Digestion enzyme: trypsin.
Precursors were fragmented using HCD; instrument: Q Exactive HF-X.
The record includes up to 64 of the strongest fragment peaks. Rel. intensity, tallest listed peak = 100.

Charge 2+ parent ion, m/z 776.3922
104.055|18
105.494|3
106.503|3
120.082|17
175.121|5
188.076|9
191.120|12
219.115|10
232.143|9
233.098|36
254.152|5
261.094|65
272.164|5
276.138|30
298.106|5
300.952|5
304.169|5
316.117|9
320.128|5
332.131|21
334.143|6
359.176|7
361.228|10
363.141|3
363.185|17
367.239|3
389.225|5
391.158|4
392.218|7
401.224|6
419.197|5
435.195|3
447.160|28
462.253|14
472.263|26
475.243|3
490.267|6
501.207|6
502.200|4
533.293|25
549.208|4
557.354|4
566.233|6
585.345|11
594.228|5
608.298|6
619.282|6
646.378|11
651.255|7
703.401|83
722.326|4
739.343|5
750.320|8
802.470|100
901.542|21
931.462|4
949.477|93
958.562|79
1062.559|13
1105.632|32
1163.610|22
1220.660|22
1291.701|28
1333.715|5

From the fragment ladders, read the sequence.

The precursor sits at m/z 776.3922 with charge 2+, so the neutral mass is 1550.770 Da.

y series, C-terminal end first, starting from the mass of water plus a proton (19.018):
y1 175.121: +156.103 = R
y2 232.143: +57.022 = G
y3 363.185: +131.042 = M
y4 462.253: +99.068 = V
y5 533.293: +71.040 = A
y6 646.378: +113.085 = L/I
y7 703.401: +57.023 = G
y8 802.470: +99.069 = V
y9 901.542: +99.072 = V
y10 958.562: +57.020 = G
y11 1105.632: +147.070 = F
y12 1220.660: +115.028 = D
y13 1291.701: +71.041 = A
Subtracting the last y ion from MH+: 260.08 = maybe E + M; order not shown

b fragments, read from the N-terminus, starting with one proton (1.007):
b2 261.094: +260.087 = maybe E + M; order not shown
b3 332.131: +71.037 = A
b4 447.160: +115.029 = D
b5 594.228: +147.068 = F
b6 651.255: +57.027 = G
b7 750.320: +99.065 = V

Sequence with mass gaps: [260.087]ADFGVVGLAVMGR. Each L may be isoleucine.

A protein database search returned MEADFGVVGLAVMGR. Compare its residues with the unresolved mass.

Gap 260.087 -> ME (260.083)
The peptide's calculated mass is 1550.759 Da.

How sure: probable
Explained peaks:
* 104.055 = imm(M)
* 120.082 = imm(F)
* 175.121 = y1
* 232.143 = y2
* 233.098 = a2
* 261.094 = b2
* 298.106 = int EAD-H2O
* 304.169 = int FGV
* 316.117 = int EAD
* 320.128 = int DFG
* 332.131 = b3
* 334.143 = int ADF
* 359.176 = int AVMG
* 363.185 = y3
* 419.197 = int DFGV
* 447.160 = b4
* 462.253 = y4
* 533.293 = y5
* 566.233 = a5
* 594.228 = b5
* 646.378 = y6
* 651.255 = b6
* 703.401 = y7
* 722.326 = a7
* 750.320 = b7
* 802.470 = y8
* 901.542 = y9
* 958.562 = y10
* 1105.632 = y11
* 1220.660 = y12
* 1291.701 = y13
Likely co-fragmented peptide: AFGLTIPLMTDSTGK, 2+, precursor 776.42. Ions: b2 219.115, b3 276.138, b4 389.225, y4 392.218, y6 608.298, y7 739.343, y9 949.477, y10 1062.559, y11 1163.610, y13 1333.715